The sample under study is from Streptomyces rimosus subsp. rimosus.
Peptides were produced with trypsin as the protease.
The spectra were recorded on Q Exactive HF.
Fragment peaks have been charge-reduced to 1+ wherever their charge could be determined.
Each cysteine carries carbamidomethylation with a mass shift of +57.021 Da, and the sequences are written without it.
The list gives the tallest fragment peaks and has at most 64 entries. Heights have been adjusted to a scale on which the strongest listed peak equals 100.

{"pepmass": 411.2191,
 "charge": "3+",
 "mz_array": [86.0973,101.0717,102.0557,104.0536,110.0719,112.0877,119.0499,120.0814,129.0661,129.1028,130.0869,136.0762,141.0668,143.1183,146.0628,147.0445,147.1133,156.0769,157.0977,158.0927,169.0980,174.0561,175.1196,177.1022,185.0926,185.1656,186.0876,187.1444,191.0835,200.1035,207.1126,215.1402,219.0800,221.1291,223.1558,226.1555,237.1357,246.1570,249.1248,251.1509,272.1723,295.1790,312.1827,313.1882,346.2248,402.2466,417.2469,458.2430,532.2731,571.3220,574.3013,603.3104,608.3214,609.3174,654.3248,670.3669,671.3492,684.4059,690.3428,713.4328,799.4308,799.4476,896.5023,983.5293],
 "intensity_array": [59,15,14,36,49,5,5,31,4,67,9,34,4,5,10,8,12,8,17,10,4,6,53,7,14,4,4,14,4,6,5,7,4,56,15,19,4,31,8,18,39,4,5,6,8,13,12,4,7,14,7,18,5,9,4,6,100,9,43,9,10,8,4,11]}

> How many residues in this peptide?
Length: 11 residues.

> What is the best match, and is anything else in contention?
  TFSPKPGDVQR | firm, 99%

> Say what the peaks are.
671.3492: y6 | 221.1291: a2 | 175.1196: y1 | 120.0814: imm(F) | 101.0717: imm(Q) | 402.2466: y3 | 983.5293: y9 | 158.0927: y1-NH3 | 249.1248: b2 | 799.4476: y7 | 574.3013: y5 | 313.1882: internal SPK | 112.0877: imm(R-NH3) | 295.1790: internal SPK-H2O | 896.5023: y8 | 654.3248: y6-NH3